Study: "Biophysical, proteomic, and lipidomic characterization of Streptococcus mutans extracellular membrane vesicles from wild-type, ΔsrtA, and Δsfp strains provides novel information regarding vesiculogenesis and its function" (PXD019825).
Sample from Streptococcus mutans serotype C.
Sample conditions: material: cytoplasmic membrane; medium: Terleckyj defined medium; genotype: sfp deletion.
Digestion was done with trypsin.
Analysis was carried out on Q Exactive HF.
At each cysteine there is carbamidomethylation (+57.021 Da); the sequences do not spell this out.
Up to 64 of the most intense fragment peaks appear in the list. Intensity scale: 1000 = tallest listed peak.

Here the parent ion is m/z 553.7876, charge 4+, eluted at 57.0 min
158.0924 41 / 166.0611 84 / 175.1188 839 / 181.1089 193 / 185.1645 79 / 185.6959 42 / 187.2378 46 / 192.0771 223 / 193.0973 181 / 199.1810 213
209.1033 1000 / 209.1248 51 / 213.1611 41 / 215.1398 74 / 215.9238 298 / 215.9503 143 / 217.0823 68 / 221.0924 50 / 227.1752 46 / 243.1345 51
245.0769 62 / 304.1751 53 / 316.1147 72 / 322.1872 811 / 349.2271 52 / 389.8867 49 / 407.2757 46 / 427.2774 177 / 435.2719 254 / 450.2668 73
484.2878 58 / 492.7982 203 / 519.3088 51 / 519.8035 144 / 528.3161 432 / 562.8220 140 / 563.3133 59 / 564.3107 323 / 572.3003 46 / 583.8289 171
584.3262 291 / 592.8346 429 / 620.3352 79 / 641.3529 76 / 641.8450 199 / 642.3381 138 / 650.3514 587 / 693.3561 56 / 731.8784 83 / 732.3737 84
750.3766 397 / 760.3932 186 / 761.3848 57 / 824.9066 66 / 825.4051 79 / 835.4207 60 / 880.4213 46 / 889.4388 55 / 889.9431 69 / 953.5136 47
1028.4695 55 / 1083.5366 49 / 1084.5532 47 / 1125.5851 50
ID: AHLIEEGYDEAMGVRPLRR, high, 99%
Mods: none; Theoretical neutral mass: 2211.1219 Da; Precursor mass error: -0.3 ppm; Bond coverage: 12 of 18; Protein: ATP-dependent Clp protease ATP-binding subunit (IGS65_003420, A0AAX1K4C1); Residues: 646-664; Organism: Streptococcus mutans; Residues the ladder does not order: A1-H2, G13-R18
What each peak is: 158.0924 (y1-NH3); 175.1188 (y1); 181.1089 (a2); 193.0973 (int(GY-CO)); 199.1810 (int(LI-CO)); 209.1033 (b2); 215.1398 (int(IE-CO)); 217.0823 (int(DE-CO)); 221.0924 (int(GY)); 227.1752 (int(LI)); 243.1345 (int(IE)); 245.0769 (int(DE)); 304.1751 (b3-H2O); 316.1147 (int(EEG)); 322.1872 (b3); 407.2757 (a4); 427.2774 (y7(2+)); 435.2719 (b4); 484.2878 (y8-NH3(2+)); 492.7982 (y8(2+)); 519.8035 (y9-NH3(2+)); 528.3161 (y9(2+)); 564.3107 (b5); 583.8289 (y10-H2O(2+)); 584.3262 (y10-NH3(2+)); 592.8346 (y10(2+)); 650.3514 (y11(2+)); 693.3561 (b6); 731.8784 (y12(2+)); 732.3737 (b7-H2O); 750.3766 (b7); 760.3932 (y13(2+)); 824.9066 (y14(2+)); 825.4051 (y14(2+)+i); 889.4388 (y15(2+)); 889.9431 (y15(2+)+i); 1028.4695 (b9)